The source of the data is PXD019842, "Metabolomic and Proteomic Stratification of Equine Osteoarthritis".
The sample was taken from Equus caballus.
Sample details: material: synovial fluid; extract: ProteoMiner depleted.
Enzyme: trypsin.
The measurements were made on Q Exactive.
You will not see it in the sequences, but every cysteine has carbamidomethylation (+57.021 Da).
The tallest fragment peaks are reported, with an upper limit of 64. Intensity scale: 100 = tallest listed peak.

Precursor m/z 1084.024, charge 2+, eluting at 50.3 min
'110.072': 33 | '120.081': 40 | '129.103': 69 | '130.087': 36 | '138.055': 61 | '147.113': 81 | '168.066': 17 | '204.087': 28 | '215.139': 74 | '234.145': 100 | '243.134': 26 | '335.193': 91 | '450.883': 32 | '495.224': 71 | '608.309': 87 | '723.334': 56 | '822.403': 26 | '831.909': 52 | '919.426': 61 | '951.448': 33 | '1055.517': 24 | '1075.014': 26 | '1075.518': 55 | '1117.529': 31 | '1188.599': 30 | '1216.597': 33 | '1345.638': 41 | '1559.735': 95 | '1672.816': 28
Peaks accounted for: 120.081 = imm F | 129.103 = y1-H2O | 130.087 = y1-NH3 | 147.113 = y1 | 215.139 = a2 | 234.145 = y2 | 243.134 = b2 | 335.193 = y3 | 495.224 = y4 | 608.309 = y5 | 723.334 = y6 | 822.403 = y7 | 831.909 = y15^2+ | 919.426 = b8 | 951.448 = y8 | 1075.014 = precursor-H2O^2+ | 1075.518 = precursor-NH3^2+ | 1117.529 = b10 | 1188.599 = a11 | 1216.597 = b11 | 1345.638 = b12 | 1559.735 = b14 | 1672.816 = b15
Candidate: EIFDSRGNPTVEVDLCTSK (99%)
Modified residues: only the fixed ones
Theoretical neutral mass: 2166.0263 Da
Share of listed intensity explained: 87%
Protein match: phosphopyruvate hydratase (ENO1, A0A3Q2IEM4)
Organism: Equus caballus
Order not fixed by the main ion series: E1-I2, F3-D4, S5-N8, P9-T10